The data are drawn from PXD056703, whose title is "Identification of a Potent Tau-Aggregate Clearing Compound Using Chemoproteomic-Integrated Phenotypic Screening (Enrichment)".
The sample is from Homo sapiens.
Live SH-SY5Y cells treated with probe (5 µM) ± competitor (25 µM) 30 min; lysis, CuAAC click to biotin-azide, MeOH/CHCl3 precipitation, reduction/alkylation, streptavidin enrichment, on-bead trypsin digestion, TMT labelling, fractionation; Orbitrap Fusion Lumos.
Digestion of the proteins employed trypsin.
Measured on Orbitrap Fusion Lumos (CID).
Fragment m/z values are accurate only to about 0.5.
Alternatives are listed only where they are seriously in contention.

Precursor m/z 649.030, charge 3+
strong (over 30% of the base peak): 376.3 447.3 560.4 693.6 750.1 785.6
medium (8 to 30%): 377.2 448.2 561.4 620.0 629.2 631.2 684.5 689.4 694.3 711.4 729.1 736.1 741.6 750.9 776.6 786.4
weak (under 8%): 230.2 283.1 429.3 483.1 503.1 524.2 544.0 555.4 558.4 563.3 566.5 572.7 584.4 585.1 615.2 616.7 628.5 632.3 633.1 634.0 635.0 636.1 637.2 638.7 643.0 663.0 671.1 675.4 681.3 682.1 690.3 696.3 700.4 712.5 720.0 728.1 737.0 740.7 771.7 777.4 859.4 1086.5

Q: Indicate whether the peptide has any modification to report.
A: Yes (a TMT 6/10/11-plex tag on K17).

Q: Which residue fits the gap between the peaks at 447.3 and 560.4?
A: That is a gap of 113.1, so it matches leucine or isoleucine (L/I) (residue mass 113.1).

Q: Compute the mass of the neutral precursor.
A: A neutral mass of 1944.068 Da follows from (m/z − 1.00728) × 3.

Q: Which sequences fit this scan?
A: SHVFLSGMGGLGLEIAK[TMT6plex]
Reliability: 99%

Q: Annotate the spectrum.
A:
376.3 → y1
377.2 → y1 isotope
429.3 → y2-H2O
447.3 → y2
448.2 → y2 isotope
560.4 → y3
561.4 → y3 isotope
584.4 → b5
620.0 → b13-H2O 2+ or y16 3+
629.2 → b13 2+ or y11-H2O 2+
684.5 → b14-H2O 2+
689.4 → y4
690.3 → y4 isotope
693.6 → b14 2+
729.1 → y13-H2O 2+
750.1 → b15 2+
776.6 → b16-H2O 2+
785.6 → b16 2+

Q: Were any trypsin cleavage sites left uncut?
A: There are none.

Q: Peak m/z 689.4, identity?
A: The peak at m/z 689.4 is assigned to y4, which represents the last 4 residues (EIAK), charge 1+.

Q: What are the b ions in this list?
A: b5, b14, b15 and b16.

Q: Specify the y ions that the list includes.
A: y1, y2, y3 and y4.